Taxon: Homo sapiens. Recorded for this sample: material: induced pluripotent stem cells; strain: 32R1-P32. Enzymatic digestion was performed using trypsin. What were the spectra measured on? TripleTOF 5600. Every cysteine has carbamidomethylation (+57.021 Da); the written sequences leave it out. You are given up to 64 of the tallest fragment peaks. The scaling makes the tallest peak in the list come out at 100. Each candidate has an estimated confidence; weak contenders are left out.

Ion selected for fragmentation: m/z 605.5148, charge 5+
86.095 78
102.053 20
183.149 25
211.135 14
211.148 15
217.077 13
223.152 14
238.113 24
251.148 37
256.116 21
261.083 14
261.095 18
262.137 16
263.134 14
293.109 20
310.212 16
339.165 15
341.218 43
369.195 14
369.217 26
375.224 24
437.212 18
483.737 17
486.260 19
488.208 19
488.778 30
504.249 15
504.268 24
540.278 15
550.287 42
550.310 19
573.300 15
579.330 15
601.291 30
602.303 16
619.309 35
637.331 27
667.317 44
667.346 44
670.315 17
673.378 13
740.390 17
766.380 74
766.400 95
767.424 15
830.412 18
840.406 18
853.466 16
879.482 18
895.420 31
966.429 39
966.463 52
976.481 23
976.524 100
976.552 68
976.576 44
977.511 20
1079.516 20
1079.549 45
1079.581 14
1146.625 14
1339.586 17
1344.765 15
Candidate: HLEGLSEEAIMELNLPTGIPIVYELDK - 0.99
Elemental formula: C136H219N31O44S
Monoisotopic mass: 3022.5573 Da
Bond coverage: 17 of 26
Precursor neutral mass: 3022.538 Da
Stretches of unproven order: H1-L2, E3-G4, L5-S6, M11-E12, L13-L15, P16-T17, G18-I19, D26-K27
Ions assigned: 86.095: immonium L/I, 223.152: a2, 251.148: b2, 262.137: y2, 310.212: PIV internal, 341.218: LNL internal, 369.217: LPTG internal, 375.224: y3, 437.212: b4, 483.737: b9 2+, 486.260: y4-H2O, 488.778: y8 2+, 504.268: y4, 540.278: b10 2+, 619.309: b6-H2O, 637.331: b6, 667.317: y5, 670.315: b12 2+, 766.380: b7, 766.400: y6, 840.406: b15 2+, 879.482: y7, 895.420: b8, 966.463: b9, 976.524: y8, 1079.549: b10, 1146.625: y10, 1344.765: y12